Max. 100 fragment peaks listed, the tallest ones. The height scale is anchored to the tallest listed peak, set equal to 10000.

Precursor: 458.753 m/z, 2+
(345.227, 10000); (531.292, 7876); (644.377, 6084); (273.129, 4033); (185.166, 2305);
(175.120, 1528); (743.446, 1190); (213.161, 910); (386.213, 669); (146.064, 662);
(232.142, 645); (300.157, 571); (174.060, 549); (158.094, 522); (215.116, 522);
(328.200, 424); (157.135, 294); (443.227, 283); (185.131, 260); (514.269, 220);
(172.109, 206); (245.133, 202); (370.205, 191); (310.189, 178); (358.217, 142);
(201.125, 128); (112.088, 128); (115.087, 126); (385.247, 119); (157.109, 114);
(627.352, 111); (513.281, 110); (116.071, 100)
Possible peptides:
1. (+42.01)-MVLADLGR, 0.99
Mods: acetylation on the N-terminus; Formula: C39H69N11O12S; Calculated mass: 915.4848 Da; Share of listed intensity explained: 97%; Bond coverage: 6 of 7; Protein match: Signal recognition particle subunit SRP54 (SRP54, P61011); Position in protein: 1-8; Protein's organism: Homo sapiens
Peak assignments:
| m/z | ion |
|---|---|
| 345.227 | y3 |
| 531.292 | y5 |
| 644.377 | y6 |
| 273.129 | b2 |
| 185.166 | internal-VL-CO |
| 175.120 | y1 |
| 743.446 | y7 |
| 213.161 | internal-VL |
| 386.213 | b3 |
| 146.064 | a1 |
| 232.142 | y2 |
| 300.157 | internal-LAD |
| 174.060 | b1 |
| 158.094 | y1-NH3 |
| 215.116 | y2-NH3 |
| 328.200 | y3-NH3 |
| 157.135 | internal-LA-CO |
| 443.227 | y4-NH3 |
| 185.131 | internal-LA |
| 514.269 | y5-NH3 |
| 245.133 | a2 |
| 358.217 | a3 |
| 112.088 | imm R-NH3 |
| 157.109 | y1-H2O |
| 627.352 | y6-NH3 |
| 513.281 | y5-H2O |

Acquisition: The sample analysed here came from Homo sapiens. Digestion: trypsin. These are HCD spectra.